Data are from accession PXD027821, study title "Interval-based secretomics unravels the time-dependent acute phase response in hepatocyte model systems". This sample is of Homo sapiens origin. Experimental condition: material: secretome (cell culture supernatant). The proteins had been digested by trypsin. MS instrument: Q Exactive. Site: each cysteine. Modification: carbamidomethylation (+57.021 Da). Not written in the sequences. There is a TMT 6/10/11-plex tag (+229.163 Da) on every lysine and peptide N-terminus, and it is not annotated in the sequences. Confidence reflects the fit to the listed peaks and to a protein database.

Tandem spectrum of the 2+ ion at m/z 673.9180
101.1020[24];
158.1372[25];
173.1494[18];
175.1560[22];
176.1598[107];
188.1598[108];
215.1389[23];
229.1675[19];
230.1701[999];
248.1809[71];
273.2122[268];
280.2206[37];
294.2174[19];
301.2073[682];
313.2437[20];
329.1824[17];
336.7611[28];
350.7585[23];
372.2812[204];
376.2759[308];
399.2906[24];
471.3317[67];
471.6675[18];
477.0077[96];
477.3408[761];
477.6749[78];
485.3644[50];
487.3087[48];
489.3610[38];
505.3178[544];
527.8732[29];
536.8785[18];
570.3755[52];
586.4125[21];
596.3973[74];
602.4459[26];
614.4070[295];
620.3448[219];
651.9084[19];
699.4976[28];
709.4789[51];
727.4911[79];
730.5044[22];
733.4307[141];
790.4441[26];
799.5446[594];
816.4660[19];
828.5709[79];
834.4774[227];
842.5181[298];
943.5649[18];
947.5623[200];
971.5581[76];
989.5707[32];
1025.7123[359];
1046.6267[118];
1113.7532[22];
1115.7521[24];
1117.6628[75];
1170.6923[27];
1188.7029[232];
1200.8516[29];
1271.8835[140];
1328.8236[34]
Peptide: AVLTIDEK
Match confidence: firm, 99%
PTMs: only the fixed ones
Formula: C55[13C]8H109N11[15N]2O18
Calculated monoisotopic mass: 1345.8223 Da
Share of listed intensity explained: 59%
Cleavages seen: 7 of 7
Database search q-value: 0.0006
Precursor neutral mass: 1345.821 Da
Stretches of unproven order: none
Fragment ions: whole tag at 230.1701 | b1 at 301.2073 | y2 at 505.3178 | y1 at 376.2759 | b6 at 842.5181 | b4 at 614.4070 | a1 at 273.2122 | y5 at 834.4774 | y3 at 620.3448 | a2 at 372.2812 | y6 at 947.5623 | y4 at 733.4307 | y7 at 1046.6267 | b5 at 727.4911 | b7 at 971.5581 | b4-H2O at 596.3973 | b5-H2O at 709.4789 | a3 at 485.3644 | y2-H2O at 487.3087 | a5 at 699.4976 | internal LT at 215.1389 | a4 at 586.4125 | y5-H2O at 816.4660 | a7 at 943.5649